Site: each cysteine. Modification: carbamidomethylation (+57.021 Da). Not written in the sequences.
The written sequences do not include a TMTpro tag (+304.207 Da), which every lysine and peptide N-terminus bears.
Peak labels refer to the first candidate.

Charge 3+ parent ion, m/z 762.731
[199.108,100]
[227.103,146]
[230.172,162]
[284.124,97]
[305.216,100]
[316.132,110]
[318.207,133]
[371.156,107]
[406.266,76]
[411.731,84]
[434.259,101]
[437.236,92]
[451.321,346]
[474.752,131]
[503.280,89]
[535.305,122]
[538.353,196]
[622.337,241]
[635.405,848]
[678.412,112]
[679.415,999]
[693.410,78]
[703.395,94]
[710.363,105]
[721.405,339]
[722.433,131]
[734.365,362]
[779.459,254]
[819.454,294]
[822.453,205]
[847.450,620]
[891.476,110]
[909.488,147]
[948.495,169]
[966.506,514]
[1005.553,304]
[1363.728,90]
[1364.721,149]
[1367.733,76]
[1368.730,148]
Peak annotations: 199.108 [PE-28 internal]; 227.103 [PE internal]; 284.124 [PEG internal]; 305.216 [whole tag]; 316.132 [PMS internal]; 318.207 [y3^2+]; 371.156 [SPEG internal]; 406.266 [b1]; 451.321 [y1]; 503.280 [y7^2+]; 535.305 [b2]; 538.353 [y2]; 622.337 [b3]; 635.405 [y3]; 693.410 [a4]; 703.395 [b4-18]; 721.405 [b4]; 722.433 [y4]; 779.459 [y5]; 822.453 [b5]; 891.476 [b6-18]; 909.488 [b6]; 948.495 [b7-18]; 966.506 [b7]; 1005.553 [y7]
Proposed peptide: TESVTSGPMSPEGSPSK, probability 99%
Mods: only the fixed ones
Chemical formula: C84[13C]14H162N20[15N]4O35S
Calculated mass: 2285.1706 Da
Cleavages seen: 13 of 16
Source protein: Beta-adducin (ADD2, P35612)
Protein positions: 684-700
Species: Homo sapiens
Observed mass: 2285.171 Da

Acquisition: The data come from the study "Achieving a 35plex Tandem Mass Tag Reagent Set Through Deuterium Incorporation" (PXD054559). organism=Homo sapiens. Sample details: material: cells. Digestion enzyme: trypsin. Fragmentation type: HCD.